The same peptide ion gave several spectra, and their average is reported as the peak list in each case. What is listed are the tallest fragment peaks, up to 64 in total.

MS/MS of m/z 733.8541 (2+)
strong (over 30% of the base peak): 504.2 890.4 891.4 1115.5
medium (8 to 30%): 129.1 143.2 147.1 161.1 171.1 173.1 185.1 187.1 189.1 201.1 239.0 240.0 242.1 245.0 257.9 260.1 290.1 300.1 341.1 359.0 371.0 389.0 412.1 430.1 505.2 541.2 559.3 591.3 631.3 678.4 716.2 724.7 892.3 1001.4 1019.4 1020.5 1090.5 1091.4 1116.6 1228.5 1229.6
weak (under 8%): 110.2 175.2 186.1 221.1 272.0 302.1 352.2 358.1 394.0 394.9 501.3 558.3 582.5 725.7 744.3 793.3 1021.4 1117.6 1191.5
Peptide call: STSTAEPDSSPFIK
Confidence in the match: confident
Formula: C63H99N15O25
Theoretical neutral mass: 1465.6937 Da
Order not fixed by the main ion series: S1-T2, P11-F12
Ion assignments: y1 147.1 | y2 260.1 | y4 504.2 | y5 591.3 | y6 678.4 | y7 793.3 | y8 890.4 | y9 1019.4 | y10 1090.5 | y11 1191.5 | b2 189.1 | y1-H2O 129.1 | y2-H2O 242.1 | y9-H2O 1001.4 | y9-H2O^2 501.3 | b2-H2O 171.1 | b4-H2O 359.0 | b5-H2O 430.1 | b6-H2O 559.3 | a2 161.1 | precursor-H2O^2 724.7 | y8 M+1 891.4

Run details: The specimen is from Zea mays. Fragmentation was done with HCD. Fragment masses are of low resolution, good to about 0.5 m/z.